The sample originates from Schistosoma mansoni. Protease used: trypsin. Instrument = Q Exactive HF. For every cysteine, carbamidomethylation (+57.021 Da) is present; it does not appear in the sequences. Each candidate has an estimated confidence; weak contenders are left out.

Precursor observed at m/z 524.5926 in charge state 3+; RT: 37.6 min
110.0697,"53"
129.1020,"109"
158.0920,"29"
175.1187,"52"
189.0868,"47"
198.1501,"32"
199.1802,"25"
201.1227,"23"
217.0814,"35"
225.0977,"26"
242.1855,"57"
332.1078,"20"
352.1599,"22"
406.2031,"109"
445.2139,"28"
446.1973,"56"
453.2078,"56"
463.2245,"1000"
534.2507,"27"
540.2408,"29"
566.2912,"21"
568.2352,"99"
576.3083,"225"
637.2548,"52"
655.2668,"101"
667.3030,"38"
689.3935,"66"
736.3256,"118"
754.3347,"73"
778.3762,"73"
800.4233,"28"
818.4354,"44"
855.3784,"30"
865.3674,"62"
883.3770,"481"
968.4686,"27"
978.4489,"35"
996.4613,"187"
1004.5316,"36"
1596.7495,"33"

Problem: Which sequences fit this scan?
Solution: SEDVHSVELIGGSSR, high

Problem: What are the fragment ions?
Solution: [(175.1187, "y1"), (406.2031, "y4"), (463.2245, "y5"), (576.3083, "y6"), (689.3935, "y7"), (818.4354, "y8"), (1004.5316, "y10"), (217.0814, "b2"), (332.1078, "b3"), (568.2352, "b5"), (655.2668, "b6"), (754.3347, "b7"), (883.3770, "b8"), (996.4613, "b9"), (158.0920, "y1-NH3"), (445.2139, "y5-H2O"), (446.1973, "y5-NH3"), (800.4233, "y8-H2O"), (637.2548, "b6-H2O"), (736.3256, "b7-H2O"), (865.3674, "b8-H2O"), (978.4489, "b9-H2O"), (189.0868, "a2"), (540.2408, "a5"), (855.3784, "a8"), (968.4686, "a9"), (225.0977, "int(HS)"), (352.1599, "int(DVH)"), (453.2078, "int(HSVE)"), (110.0697, "immonium H")]

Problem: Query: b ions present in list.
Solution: b2, b3, b5, b6, b7, b8 and b9.

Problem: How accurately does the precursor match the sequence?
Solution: That is an error of -1.7 ppm, since the calculated m/z is 524.5935.

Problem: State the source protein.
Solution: Heat shock protein 70 (Hsp70)-4, putative (C4QFX9), residues 334 to 348; the same sequence is also encoded elsewhere (other genes: 1).

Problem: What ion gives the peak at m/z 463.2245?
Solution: The ion observed at m/z 463.2245 is y5. It represents the last 5 residues (GGSSR), charge 1+.